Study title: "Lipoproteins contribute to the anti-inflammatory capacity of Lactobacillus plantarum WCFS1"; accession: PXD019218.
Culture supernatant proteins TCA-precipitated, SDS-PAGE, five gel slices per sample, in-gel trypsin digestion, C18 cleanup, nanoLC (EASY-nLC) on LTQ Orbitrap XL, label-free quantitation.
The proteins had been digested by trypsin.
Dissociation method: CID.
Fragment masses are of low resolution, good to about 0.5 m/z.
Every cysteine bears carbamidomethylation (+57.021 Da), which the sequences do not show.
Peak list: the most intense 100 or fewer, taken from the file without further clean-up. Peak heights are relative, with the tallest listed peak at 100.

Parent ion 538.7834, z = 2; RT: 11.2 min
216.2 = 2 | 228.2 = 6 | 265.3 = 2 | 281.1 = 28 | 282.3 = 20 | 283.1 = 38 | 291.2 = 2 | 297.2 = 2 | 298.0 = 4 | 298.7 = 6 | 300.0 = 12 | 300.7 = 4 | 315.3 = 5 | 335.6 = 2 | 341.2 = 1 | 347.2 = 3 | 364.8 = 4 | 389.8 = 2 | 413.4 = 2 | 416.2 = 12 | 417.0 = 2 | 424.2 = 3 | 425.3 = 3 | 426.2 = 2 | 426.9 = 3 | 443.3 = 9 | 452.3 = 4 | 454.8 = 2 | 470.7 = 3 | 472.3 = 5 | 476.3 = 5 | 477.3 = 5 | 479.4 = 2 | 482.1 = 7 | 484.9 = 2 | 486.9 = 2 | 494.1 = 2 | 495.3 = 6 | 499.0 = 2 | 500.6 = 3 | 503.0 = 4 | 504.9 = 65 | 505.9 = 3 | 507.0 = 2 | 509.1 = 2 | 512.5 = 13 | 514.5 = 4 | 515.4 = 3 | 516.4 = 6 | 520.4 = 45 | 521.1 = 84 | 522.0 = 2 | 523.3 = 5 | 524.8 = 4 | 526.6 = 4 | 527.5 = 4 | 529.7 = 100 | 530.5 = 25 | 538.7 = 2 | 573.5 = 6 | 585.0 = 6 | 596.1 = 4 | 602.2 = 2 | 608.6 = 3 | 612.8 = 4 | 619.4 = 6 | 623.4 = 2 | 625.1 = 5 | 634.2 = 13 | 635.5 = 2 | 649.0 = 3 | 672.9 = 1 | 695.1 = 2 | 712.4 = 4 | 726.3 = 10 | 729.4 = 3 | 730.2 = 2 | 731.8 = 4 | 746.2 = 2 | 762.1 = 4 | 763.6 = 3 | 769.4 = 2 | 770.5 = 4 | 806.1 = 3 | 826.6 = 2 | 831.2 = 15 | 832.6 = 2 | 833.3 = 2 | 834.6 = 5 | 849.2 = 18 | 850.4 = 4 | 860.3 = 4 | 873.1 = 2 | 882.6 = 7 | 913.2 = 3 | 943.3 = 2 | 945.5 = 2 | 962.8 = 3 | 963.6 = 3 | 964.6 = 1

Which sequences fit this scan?
LNSQTGELSK, probability 0.99

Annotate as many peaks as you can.
mz,ion
529.7,precursor-H2O++
849.2,y8
831.2,y8-H2O
634.2,y6
416.2,y8-H2O++
443.3,b4
228.2,b2
476.3,y4
850.4,y8 iso1
347.2,y3
945.5,y9-H2O
297.2,b3-H2O